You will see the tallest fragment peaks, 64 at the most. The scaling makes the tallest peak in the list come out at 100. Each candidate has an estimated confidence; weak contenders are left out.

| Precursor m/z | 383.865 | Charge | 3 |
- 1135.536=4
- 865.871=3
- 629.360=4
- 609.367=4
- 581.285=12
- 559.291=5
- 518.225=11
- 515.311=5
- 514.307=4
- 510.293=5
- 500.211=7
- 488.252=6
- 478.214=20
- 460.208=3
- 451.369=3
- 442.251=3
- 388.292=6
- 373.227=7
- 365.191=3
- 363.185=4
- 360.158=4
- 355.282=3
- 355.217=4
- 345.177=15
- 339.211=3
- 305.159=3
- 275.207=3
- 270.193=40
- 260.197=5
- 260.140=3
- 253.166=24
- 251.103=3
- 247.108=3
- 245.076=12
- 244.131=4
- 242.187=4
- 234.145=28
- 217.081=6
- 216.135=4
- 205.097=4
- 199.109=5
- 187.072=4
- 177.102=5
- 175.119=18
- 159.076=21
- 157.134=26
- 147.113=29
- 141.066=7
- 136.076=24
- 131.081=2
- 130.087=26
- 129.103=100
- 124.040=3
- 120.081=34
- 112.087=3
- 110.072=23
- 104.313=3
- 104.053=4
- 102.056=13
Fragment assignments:
* 147.11 = y1 +K
* 234.15 = y2 +S
* 363.19 = y3 +E
* 478.21 = y4 +D
* 260.14 = b2 +KM
* 373.23 = b3 +I
* 488.25 = b4 +D
* 559.29 = b5 +A
* 129.10 = y1-H2O
* 130.09 = y1-NH3
* 216.14 = y2-H2O
* 345.18 = y3-H2O
* 460.21 = y4-H2O
* 355.22 = b3-H2O
* 360.16 = int MID
* 102.06 = immonium E
* 104.05 = immonium M
Suggested sequence: KMIDAIDESK (confident, 99%)
Modified residues: none
Molecular formula: C48H84N12O18S
Share of listed intensity explained: 43%
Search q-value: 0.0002
Precursor neutral mass: 1148.573 Da
Residues the ladder does not order: K1-M2

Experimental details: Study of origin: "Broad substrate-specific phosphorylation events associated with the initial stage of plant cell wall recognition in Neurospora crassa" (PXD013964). Organism: Neurospora crassa. Sample details: strain: FGSC 2489; genotype: wild type; medium: Vogel's salts, pre-grown on 2% sucrose; treatment: D-galacturonic acid + L-rhamnose; dose: 1 mM each; time: 2 minute. Proteins were subjected to digestion with trypsin. Spectrometer: Q Exactive.